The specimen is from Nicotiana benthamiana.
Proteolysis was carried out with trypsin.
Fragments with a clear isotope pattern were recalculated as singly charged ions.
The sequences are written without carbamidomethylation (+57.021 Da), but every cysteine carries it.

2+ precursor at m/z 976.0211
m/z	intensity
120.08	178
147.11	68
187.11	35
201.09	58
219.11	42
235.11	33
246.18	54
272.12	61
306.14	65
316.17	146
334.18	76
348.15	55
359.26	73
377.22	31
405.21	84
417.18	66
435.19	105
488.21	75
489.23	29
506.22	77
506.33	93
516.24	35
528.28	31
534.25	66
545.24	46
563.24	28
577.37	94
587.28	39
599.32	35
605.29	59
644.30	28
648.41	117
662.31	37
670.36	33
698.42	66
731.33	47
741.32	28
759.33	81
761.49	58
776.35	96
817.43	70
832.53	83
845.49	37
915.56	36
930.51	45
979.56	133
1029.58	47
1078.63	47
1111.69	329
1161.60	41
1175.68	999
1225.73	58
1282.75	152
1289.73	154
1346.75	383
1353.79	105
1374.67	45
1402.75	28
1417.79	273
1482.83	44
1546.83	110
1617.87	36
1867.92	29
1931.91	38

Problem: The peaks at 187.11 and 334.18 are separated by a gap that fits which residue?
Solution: The distance between the peaks is 147.07, which fits the residue mass of phenylalanine (F), 147.07.

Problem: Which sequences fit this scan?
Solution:
1. VSFAEAGNPVM[Oxidation]ALAAFLVK | near certain, 99%

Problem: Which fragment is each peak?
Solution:
147.11: y1 +K
246.18: y2 +V
359.26: y3 +L
506.33: y4 +F
577.37: y5 +A
648.41: y6 +A
761.49: y7 +L
832.53: y8 +A
979.56: y9 +M[Oxidation]
1078.63: y10 +V
1175.68: y11 +P
1289.73: y12 +N
1346.75: y13 +G
1417.79: y14 +A
1546.83: y15 +E
1617.87: y16 +A
187.11: b2 +VS
334.18: b3 +F
405.21: b4 +A
534.25: b5 +E
605.29: b6 +A
662.31: b7 +G
776.35: b8 +N
1374.67: b14
915.56: y9-CH4SO
1111.69: y11-CH4SO
1225.73: y12-CH4SO
1282.75: y13-CH4SO
1353.79: y14-CH4SO
1482.83: y15-CH4SO
316.17: b3-H2O
516.24: b5-H2O
587.28: b6-H2O
644.30: b7-H2O
759.33: b8-NH3
377.22: a4
201.09: int(AE)
219.11: int(FA)
235.11: int(SF)
272.12: int(AEA)
306.14: int(SFA)
348.15: int(FAE)
435.19: int(SFAE)
528.28: int(PVM[Oxidation]AL)
599.32: int(PVM[Oxidation]ALA)
120.08: immonium F